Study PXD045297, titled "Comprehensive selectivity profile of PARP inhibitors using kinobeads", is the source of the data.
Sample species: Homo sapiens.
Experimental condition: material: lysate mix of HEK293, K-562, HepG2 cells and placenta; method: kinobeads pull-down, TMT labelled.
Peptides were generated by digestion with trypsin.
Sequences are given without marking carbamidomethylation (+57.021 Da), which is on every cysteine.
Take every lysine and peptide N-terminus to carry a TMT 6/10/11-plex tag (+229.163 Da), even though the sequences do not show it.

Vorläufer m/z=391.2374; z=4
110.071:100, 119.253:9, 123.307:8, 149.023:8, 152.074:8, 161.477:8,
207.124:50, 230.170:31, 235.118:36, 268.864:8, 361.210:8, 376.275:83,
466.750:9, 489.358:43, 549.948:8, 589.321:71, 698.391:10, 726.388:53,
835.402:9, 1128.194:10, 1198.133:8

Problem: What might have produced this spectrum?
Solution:
* MLDHPHIIK	almost certain, 99%

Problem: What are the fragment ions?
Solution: 110.071 -> immonium H | 376.275 -> y1 | 589.321 -> b3 | 207.124 -> int. HP-CO | 489.358 -> y2 | 235.118 -> int. HP | 230.170 -> cleaved tag | 361.210 -> b1

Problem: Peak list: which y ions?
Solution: y1 and y2.

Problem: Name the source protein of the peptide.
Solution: Serine/threonine-protein kinase SIK2 (SIK2, Q9H0K1), residues 73 to 81.

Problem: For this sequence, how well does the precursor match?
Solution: m/z calculated: 391.2377. Resulting error: -0.7 ppm.

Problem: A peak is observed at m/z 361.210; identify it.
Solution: m/z 361.210 is due to b1, that is, the first residue (M), charge 1+.